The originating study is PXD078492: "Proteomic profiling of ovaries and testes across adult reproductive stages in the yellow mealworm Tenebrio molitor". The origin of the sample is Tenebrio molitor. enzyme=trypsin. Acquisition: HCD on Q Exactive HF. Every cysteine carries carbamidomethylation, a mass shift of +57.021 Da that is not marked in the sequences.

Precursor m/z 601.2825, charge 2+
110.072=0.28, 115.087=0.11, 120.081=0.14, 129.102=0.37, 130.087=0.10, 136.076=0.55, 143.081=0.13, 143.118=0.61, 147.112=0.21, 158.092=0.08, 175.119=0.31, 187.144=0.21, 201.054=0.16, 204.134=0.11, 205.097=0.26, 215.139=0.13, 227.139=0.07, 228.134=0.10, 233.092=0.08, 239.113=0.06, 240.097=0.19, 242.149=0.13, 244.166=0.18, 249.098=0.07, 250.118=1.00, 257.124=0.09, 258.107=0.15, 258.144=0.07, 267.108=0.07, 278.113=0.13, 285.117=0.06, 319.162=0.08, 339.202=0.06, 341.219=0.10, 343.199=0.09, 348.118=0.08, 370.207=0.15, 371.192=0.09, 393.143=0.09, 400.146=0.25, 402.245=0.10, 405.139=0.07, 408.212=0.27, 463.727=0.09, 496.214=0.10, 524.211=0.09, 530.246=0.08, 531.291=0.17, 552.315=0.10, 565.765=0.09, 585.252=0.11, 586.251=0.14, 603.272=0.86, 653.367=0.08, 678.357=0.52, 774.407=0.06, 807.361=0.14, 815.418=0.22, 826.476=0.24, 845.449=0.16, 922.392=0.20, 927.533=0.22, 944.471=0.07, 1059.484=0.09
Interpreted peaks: 175.119 y1 +R; 402.245 y3 +NL; 531.291 y4 +E; 678.357 y5 +F; 815.418 y6 +H; 408.212 y6(2+); 1059.484 y8 +DE; 530.246 y8(2+); 565.765 y9(2+) +A; 143.081 b2 +AA; 258.107 b3 +D; 524.211 b5 +EH; 158.092 y1-17; 463.727 y7-18(2+); 240.097 b3-18; 115.087 a2; 496.214 a5; 110.072 immonium H; 120.081 immonium F
Peptide call: AADEHFENLR (99%)
Formula: C51H76N16O18 | Mass error: -1.6 ppm | Backbone bonds with an ion: 8 of 9 | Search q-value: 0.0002 | Source protein: Vinculin (GEV33_009669, A0A8J6HFC3) | Protein positions: 173-182 | Precursor neutral mass: 1200.550 Da | Residues the ladder does not order: N8-L9